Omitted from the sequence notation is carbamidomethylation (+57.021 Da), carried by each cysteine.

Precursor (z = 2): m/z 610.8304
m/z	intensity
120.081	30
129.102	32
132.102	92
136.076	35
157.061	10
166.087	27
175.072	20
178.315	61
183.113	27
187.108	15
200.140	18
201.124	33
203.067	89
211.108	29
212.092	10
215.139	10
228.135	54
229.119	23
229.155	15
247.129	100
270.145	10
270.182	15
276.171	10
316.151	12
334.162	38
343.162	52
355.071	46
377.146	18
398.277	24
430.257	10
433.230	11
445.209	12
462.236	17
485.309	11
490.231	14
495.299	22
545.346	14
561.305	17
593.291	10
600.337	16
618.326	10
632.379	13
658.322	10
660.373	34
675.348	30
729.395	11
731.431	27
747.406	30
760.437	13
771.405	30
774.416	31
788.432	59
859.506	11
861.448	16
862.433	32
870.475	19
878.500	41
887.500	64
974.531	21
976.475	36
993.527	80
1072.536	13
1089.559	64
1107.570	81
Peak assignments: {"y2": 247.129, "y1": 132.102, "internal SN[Deamidated]": 203.067, "y10": 1107.570, "y9": 993.527, "b8": 887.500, "b10": 1089.559, "b7": 788.432, "b2": 228.135, "b3": 343.162, "y8": 878.500, "y3": 334.162, "b7-NH3": 771.405, "b6": 675.348, "F immonium": 120.081, "b2-NH3": 211.108, "y7": 731.431, "internal KGLV": 398.277, "y2-H2O": 229.119, "b9": 974.531, "internal SN[Deamidated]-CO": 175.072, "b8-NH3": 870.475, "a2": 200.140, "internal NDF": 377.146, "a4": 462.236, "internal GLV": 270.182, "internal VS": 187.108, "b4": 490.231, "b10-NH3": 1072.536, "a7": 760.437, "y3-H2O": 316.151, "a8": 859.506, "y4": 433.230, "internal FK": 276.171, "b5": 618.326, "b6-NH3": 658.322}
Candidates:
1. INDFKGLVSN[Deamidated]L - 0.99
PTMs: deamidation on N10; Calculated monoisotopic mass: 1219.6449 Da; Explained intensity: 67%; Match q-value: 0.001; Protein: Beta-galactosidase (GLB1, P16278); Position in protein: 489-499; Organism: Homo sapiens; Order taken from the database: none

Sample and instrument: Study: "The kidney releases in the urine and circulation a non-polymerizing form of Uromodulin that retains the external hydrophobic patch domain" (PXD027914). This sample is of Homo sapiens origin. Recorded for this sample: method: Orbitrap Fusion Lumos, chymotrypsin digest, EThcD. Protein digestion was performed with chymotrypsin. How were the ions fragmented? By HCD.